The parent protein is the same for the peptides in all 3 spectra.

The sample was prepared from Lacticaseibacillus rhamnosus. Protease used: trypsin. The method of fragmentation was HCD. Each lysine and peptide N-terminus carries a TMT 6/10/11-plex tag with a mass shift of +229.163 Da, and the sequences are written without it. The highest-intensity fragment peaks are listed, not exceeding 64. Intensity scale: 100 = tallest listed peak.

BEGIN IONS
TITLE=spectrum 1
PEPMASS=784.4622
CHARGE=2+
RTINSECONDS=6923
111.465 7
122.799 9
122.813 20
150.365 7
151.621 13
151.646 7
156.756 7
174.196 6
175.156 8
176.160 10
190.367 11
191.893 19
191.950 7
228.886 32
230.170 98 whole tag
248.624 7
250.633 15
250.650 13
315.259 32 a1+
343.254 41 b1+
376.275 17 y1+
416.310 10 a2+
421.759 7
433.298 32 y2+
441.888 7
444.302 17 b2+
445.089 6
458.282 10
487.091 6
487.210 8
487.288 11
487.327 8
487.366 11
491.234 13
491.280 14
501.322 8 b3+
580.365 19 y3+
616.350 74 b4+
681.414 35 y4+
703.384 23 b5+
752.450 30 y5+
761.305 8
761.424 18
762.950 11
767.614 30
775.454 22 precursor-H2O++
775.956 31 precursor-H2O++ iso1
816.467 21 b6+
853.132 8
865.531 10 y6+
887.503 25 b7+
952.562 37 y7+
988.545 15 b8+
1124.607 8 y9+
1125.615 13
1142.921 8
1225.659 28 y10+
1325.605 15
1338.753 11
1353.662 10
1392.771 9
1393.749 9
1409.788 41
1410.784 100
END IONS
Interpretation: LTGDSLATFGK (prob. 99%)

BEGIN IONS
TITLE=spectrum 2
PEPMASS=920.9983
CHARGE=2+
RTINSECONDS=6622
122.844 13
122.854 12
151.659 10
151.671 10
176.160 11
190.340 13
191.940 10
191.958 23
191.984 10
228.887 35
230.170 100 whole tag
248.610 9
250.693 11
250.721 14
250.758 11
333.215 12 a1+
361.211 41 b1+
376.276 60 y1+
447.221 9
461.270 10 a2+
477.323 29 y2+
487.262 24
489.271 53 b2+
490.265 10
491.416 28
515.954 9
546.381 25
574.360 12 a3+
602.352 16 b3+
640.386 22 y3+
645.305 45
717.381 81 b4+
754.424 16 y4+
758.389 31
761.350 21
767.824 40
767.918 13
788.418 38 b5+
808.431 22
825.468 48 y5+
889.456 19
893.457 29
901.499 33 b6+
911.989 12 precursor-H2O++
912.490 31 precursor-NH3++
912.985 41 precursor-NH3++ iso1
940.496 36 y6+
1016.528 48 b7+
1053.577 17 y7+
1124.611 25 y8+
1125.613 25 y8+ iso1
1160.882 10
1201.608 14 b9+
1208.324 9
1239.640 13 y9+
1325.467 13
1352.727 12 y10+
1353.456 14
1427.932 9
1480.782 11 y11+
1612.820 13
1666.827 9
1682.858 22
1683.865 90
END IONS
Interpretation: MQLDAIDANYTK (prob. 99%)

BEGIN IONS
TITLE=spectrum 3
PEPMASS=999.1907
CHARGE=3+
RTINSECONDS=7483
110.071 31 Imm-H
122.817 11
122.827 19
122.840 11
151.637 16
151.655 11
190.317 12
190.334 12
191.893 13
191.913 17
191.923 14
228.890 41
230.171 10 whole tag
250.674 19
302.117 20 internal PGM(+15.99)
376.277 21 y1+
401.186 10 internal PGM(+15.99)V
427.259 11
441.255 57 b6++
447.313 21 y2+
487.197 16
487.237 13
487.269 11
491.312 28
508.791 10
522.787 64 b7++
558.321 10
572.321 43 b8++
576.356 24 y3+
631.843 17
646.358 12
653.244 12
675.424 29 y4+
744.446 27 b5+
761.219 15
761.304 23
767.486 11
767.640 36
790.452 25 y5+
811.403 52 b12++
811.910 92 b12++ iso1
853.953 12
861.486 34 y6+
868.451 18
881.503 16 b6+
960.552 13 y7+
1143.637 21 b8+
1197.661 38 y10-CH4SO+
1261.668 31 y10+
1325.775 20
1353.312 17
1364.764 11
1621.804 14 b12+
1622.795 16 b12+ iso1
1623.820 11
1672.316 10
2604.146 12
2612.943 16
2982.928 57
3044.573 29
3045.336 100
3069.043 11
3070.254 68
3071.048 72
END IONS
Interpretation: QLTTAHYVFTDDIPGM(+15.99)VADVEAK (prob. 98%)

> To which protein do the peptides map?
Septation ring formation regulator EzrA (ezrA, A0AAX0K4W2).

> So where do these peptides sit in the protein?
LTGDSLATFGK (56-66), QLTTAHYVFTDDIPGMVADVEAK (239-261), MQLDAIDANYTK (352-363).

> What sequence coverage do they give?
46 of its 567 residues (8%).